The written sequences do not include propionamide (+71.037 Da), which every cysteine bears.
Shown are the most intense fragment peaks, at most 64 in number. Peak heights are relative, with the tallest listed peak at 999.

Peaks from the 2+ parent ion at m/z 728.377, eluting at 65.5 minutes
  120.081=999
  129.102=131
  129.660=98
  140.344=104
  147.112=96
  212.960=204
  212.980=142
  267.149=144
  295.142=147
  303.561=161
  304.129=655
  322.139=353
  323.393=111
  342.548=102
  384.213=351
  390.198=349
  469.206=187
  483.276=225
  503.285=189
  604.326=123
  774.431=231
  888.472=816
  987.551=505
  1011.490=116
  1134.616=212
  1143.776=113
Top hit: SSFFVNGLTLGGQ(deam)K (prob. 0.95)
Theoretical neutral mass: 1454.7405 Da
Explained intensity: 75%
Observed mass: 1454.739 Da
Stretches of unproven order: S1-F3, G7-L8, G11-Q13
Fragment matches: 120.081 (imm(F)), 129.102 (y1-H2O+), 147.112 (y1+), 267.149 (int FF-CO), 295.142 (int FF), 304.129 (b3-H2O+), 322.139 (b3+), 390.198 (y4+), 469.206 (b4+), 503.285 (y5+), 604.326 (y6+), 774.431 (y8+), 888.472 (y9+), 987.551 (y10+), 1134.616 (y11+)

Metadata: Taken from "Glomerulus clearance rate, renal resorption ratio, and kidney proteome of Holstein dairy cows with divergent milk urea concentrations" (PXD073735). The analysed material came from Bos taurus. Conditions of this sample: strain: German Holstein; material: kidney cortex and medulla; medium: total mixed ration, 15% crude protein. Enzyme used for proteolysis: trypsin. Run on Q Exactive HF.